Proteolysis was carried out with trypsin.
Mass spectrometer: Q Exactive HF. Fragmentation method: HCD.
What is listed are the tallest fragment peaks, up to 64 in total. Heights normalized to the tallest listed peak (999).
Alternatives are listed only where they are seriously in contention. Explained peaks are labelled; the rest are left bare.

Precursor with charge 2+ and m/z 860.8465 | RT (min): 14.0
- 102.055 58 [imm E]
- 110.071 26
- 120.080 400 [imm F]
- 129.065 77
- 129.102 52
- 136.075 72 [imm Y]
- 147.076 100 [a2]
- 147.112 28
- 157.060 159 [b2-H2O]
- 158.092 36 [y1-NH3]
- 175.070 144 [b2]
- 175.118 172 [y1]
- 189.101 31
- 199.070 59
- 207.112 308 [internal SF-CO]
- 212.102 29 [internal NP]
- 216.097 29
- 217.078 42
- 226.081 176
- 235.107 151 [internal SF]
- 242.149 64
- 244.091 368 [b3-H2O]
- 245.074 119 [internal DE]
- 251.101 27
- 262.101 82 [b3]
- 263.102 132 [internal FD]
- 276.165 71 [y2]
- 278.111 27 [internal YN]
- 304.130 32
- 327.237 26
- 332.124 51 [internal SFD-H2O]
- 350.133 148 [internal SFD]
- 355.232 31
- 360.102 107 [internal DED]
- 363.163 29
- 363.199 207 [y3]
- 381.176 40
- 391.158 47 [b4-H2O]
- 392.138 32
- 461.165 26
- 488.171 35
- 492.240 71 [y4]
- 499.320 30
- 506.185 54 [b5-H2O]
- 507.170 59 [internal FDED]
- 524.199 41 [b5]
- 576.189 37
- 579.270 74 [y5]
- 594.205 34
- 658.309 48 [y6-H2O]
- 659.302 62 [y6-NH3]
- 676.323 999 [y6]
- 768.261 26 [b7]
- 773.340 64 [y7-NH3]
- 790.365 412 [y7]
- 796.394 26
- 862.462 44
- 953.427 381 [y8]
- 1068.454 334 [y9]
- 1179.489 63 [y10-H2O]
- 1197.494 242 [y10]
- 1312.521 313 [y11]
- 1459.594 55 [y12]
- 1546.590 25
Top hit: SSSFDEDYNPSESTR (confidence 0.99)
PTMs: none; Molecular formula: C70H101N19O32; Calculated monoisotopic mass: 1719.6860 Da; Mass error: -4.4 ppm; Share of listed intensity explained: 86%; Precursor neutral mass: 1719.678 Da